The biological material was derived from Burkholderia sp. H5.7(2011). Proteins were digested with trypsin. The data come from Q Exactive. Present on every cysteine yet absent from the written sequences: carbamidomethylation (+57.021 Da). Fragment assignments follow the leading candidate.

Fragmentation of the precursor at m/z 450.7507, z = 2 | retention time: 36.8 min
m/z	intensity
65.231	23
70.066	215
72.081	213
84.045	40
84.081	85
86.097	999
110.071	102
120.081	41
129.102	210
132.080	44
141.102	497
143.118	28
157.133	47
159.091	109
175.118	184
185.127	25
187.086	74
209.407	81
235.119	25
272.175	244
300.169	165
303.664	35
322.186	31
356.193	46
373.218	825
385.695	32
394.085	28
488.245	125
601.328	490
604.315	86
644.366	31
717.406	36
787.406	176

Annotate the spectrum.
| m/z | ion |
|---|---|
| 175.118 | y(1)+ |
| 373.218 | y(3)+ |
| 488.245 | y(4)+ |
| 601.328 | y(5)+ |
| 787.406 | y(6)+ |
| 300.169 | b(2)+ |
| 356.193 | y(3)-NH3+ |
| 385.695 | y(6)-NH3++ |
| 272.175 | a(2)+ |
| 70.066 | immonium P |
| 86.097 | immonium L/I |
| 159.091 | immonium W |

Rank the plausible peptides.
IWLDPTR
ID confidence: 99%

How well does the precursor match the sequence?
The mass error is +0.4 ppm, as the calculated m/z is 450.7505.

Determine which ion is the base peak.
m/z 86.097 represents immonium L/I, namely the immonium ion of leucine or isoleucine.

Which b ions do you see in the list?
b2.

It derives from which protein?
Efflux pump membrane transporter (WJ33_07170, A0A118HJN5, Burkholderia ubonensis), residues 186 to 192; number of other genes with the same peptide: 11.